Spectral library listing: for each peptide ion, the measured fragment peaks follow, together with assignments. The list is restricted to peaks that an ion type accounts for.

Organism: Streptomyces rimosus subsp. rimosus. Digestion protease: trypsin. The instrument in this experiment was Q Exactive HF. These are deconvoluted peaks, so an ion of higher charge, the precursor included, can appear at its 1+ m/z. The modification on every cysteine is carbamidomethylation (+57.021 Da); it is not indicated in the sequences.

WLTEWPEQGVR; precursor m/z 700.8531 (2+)
101.072 = 11 [Imm-Q], 102.056 = 12 [Imm-E], 159.092 = 47 [Imm-W], 175.120 = 43 [y1], 272.179 = 62 [a2]
401.215 = 8 [b3], 412.181 = 7 [internal PEQG], 459.271 = 12 [y4], 668.340 = 8 [y6-NH3], 685.365 = 100 [y6]
871.444 = 51 [y7], 1000.484 = 23 [y8], 1101.533 = 94 [y9], 1214.621 = 16 [y10]
Match confidence: 99%

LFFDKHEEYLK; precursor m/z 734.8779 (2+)
110.072 = 12 [Imm-H], 120.081 = 69 [Imm-F], 129.103 = 50 [y1-H2O], 130.087 = 25 [y1-NH3], 136.076 = 11 [Imm-Y]
147.113 = 48 [y1], 233.165 = 73 [a2], 244.130 = 8 [internal DK], 260.197 = 21 [y2], 261.160 = 43 [b2]
410.170 = 7 [internal FFD], 423.261 = 12 [y3], 473.754 = 6 [y7++], 552.305 = 11 [y4], 559.215 = 8 [internal HEEY]
604.802 = 26 [y9++], 681.345 = 15 [y5], 770.400 = 12 [b6-H2O], 800.394 = 11 [y6-H2O], 818.405 = 40 [y6]
917.450 = 7 [b7], 946.500 = 24 [y7], 1046.496 = 30 [b8], 1061.526 = 19 [y8], 1190.581 = 7 [y9-H2O]
1208.596 = 29 [y9], 1322.639 = 12 [b10], 1355.663 = 45 [y10], 1468.751 = 100 [precursor]
Match confidence: 99%

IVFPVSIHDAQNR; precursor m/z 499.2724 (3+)
110.072 = 38 [Imm-H], 112.087 = 5 [Imm-R-NH3], 120.081 = 58 [Imm-F], 158.093 = 6 [y1-NH3], 169.134 = 33 [internal PV-CO]
173.129 = 13 [internal SI-CO], 175.120 = 33 [y1], 183.113 = 4 [internal SI-H2O], 185.165 = 89 [a2], 197.129 = 20 [internal PV]
201.124 = 9 [internal SI], 213.160 = 36 [b2], 217.134 = 16 [internal FP-CO], 245.129 = 15 [internal FP], 266.150 = 8 [internal PVS-H2O]
284.161 = 18 [internal PVS], 344.200 = 4 [internal VFP], 431.229 = 4 [internal FPVS], 488.259 = 32 [y4], 603.286 = 34 [y5]
723.317 = 3 [y6-NH3], 740.344 = 89 [y6], 853.431 = 22 [y7], 923.437 = 5 [y8-NH3], 940.461 = 100 [y8]
1039.531 = 39 [y9], 1118.564 = 9 [y10-H2O], 1136.583 = 84 [y10], 1265.641 = 6 [y11-H2O], 1283.654 = 18 [y11]
Match confidence: 99%

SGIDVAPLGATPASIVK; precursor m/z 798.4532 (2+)
129.103 = 9 [y1-H2O], 147.113 = 6 [y1], 258.146 = 10 [b3], 268.166 = 5 [internal VAP], 286.139 = 13 [internal GID]
339.204 = 5 [internal APLG], 355.160 = 8 [b4-H2O], 373.173 = 33 [b4], 444.249 = 5 [a5], 454.232 = 5 [b5-H2O]
472.238 = 12 [b5], 515.285 = 5 [a6], 543.281 = 6 [b6], 614.389 = 30 [y6], 715.439 = 7 [y7]
843.496 = 22 [y9], 956.585 = 6 [y10], 1053.635 = 100 [y11], 1124.673 = 33 [y12]
Match confidence: 99%